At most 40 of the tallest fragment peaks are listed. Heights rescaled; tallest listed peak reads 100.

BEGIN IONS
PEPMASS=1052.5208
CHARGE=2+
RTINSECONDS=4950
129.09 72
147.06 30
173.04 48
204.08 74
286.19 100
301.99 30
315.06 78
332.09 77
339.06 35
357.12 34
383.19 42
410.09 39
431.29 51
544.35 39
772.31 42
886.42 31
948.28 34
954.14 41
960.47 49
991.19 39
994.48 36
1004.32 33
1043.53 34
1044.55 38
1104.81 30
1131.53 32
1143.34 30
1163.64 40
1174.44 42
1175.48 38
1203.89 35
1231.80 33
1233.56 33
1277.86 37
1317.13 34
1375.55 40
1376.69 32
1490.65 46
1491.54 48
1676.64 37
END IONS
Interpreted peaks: y1 at 147.06; y2 at 204.08; y3 at 332.09; y4 at 431.29; y5 at 544.35; y7 at 772.31; y11 at 1174.44; y13 at 1375.55; y14 at 1490.65; y15 at 1676.64; b2 at 173.04; b3 at 286.19; b4 at 357.12; b11 at 1104.81; y1-H2O at 129.09; b4-H2O at 339.06; b5-H2O at 410.09; p-H2O++ at 1043.53; y11 isotope at 1175.48; y13 isotope at 1376.69; y14 isotope at 1491.54
Best match: TALAAWDSNSSDINNLVQGK
How sure: high, 99%
Other candidates: none found
Modifications: none | Chemical formula: C89H142N26O33 | Mass error: +1.8 ppm | Bonds covered: 14 of 19 | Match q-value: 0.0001 | Source protein: Serine/threonine-protein kinase CHK1 (chek1.L, A0A974CGL2) | Position in protein: 356-375 | Species: Xenopus laevis | Precursor neutral mass: 2103.027 Da

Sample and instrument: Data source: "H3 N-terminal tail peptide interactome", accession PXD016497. Sample source (organism): Xenopus laevis. Recorded for this sample: material: egg extract; extract: biotinylated H3.3 N-terminal tail peptide pull-down, streptavidin beads. The digest was prepared with trypsin. The peptide ions were fragmented by HCD; the mass spectrometer was Orbitrap Fusion. Fragment masses are of low resolution, good to about 0.5 m/z.